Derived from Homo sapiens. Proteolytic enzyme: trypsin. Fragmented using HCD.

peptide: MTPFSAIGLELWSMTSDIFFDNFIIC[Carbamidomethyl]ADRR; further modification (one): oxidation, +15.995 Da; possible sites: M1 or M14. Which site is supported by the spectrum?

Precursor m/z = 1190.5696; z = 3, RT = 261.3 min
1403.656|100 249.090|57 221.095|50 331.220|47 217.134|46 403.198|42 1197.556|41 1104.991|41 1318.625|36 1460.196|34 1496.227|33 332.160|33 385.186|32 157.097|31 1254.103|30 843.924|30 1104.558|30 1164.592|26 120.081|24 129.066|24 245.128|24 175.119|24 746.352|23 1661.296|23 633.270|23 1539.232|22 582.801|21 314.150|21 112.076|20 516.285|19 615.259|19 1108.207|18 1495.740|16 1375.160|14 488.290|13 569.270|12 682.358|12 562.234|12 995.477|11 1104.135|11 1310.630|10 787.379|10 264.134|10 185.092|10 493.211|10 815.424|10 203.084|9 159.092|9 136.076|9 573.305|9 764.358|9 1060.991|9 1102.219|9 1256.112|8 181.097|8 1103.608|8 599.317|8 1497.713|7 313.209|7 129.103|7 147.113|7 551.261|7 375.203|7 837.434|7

b2 at 249.090, y19++ at 1197.556 and y23++ at 1403.656: consistent with M1, not with M14. Localized to M1: M[Oxidation]TPFSAIGLELWSMTSDIFFDNFIIC[Carbamidomethyl]ADRR.

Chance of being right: 99%
Assignments: 1403.656 y23++ | 249.090 b2 | 221.095 a2 | 331.220 y2 | 217.134 PF-CO internal | 403.198 PFSA internal | 1197.556 y19++ | 1318.625 y21++ | 1460.196 y24++ | 332.160 PFS internal | 1254.103 y20++ | 843.924 y13++ | 1164.592 y9 | 120.081 immonium F | 245.128 PF internal | 175.119 y1 | 746.352 b7-H2O | 1661.296 y28++ | 633.270 b6-H2O | 1539.232 y26++ | 582.801 y9++ | 314.150 PFS-H2O internal | 516.285 PFSAI internal | 1495.740 y25++ | 1375.160 y22++ | 488.290 NFII internal | 562.234 b5-H2O | 995.477 y16++ | 787.379 y12++ | 185.092 b2-CH4SO | 493.211 b4 | 159.092 immonium W | 573.305 PFSAIG internal | 764.358 b7 | 1060.991 y17++ | 313.209 y2-H2O | 375.203 NFI internal